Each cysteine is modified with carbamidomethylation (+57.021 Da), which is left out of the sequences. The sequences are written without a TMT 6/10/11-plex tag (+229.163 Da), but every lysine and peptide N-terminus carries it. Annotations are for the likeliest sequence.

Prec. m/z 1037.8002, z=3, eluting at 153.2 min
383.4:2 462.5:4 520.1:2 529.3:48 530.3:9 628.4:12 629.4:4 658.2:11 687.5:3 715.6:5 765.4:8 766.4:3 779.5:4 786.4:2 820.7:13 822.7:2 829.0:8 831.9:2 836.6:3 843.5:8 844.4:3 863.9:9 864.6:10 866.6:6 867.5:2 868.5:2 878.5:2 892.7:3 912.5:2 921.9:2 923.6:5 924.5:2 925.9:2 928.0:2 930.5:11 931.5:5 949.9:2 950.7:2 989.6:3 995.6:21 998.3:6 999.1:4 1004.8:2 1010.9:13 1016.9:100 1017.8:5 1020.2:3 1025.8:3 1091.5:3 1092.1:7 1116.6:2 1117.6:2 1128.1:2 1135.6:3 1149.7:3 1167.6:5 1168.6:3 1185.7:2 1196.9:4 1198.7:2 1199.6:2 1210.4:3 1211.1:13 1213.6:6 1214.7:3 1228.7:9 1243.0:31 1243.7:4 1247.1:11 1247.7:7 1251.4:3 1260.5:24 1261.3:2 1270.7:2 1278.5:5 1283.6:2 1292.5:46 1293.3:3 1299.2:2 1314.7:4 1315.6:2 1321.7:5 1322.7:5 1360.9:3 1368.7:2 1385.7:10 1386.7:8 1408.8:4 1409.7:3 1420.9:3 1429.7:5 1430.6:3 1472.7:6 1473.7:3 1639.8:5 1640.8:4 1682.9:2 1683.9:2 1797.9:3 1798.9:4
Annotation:
- y4, 529.3
- y5, 628.4
- y6, 765.4
- y7, 836.6
- y8, 923.6
- y10, 1167.6
- y11, 1314.7
- y11²⁺, 658.2
- y12, 1429.7
- y12²⁺, 715.6
- y14, 1639.8
- y14²⁺, 820.7
- y15²⁺, 863.9
- y17²⁺, 949.9
- y19²⁺, 1091.5
- b3, 687.5
- b5, 843.5
- b6, 930.5
- b8, 1213.6
- b9, 1270.7
- b10, 1385.7
- b11, 1472.7
- b13, 1682.9
- b14, 1797.9
- b20²⁺, 1243.0
- b21²⁺, 1292.5
- y4+i, 530.3
- y5+i, 629.4
- y6+i, 766.4
- b5+i, 844.4
- y8+i, 924.5
- b6+i, 931.5
- y10+i, 1168.6
- b8+i, 1214.7
- y11+i, 1315.6
- b10+i, 1386.7
- y12+i, 1430.6
- b11+i, 1473.7
- y14+i, 1640.8
- b13+i, 1683.9
- b14+i, 1798.9
Putative peptide: M(ox)M(ox)YGVSPWGDSPIDFEDSAHVPCPR
Match confidence: 99%
Close rivals: none in contention
Mods: oxidation on M1 and oxidation on M2 | Formula: C133[13C]4H200N33[15N]O43S3 | Calculated mass: 3110.3775 Da | Intensity explained: 47% | Bond coverage: 15 of 24 | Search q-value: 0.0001 | Protein match: Acetyl-CoA carboxylase 1 (ACACA, Q13085) | Protein's organism: Homo sapiens

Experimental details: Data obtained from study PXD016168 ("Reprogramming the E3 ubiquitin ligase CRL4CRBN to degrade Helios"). Taxon: Homo sapiens. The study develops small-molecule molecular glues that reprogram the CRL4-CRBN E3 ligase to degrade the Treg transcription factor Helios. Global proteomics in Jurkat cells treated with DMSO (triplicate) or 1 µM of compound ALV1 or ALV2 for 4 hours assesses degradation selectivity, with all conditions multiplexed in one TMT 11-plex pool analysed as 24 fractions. Sample details: run type: fraction series; strain: Jurkat; material: cells; health: T-cell acute lymphoblastic leukemia cell line; time: 4 hours; tmt channels: vehicle (DMSO) x3, ALV1 1 µM, ALV2 1 µM; fraction: 12. The protease used was trypsin. Spectra from Orbitrap Fusion Lumos, fragmentation method CID. Expect fragment mass errors of up to 0.5 m/z.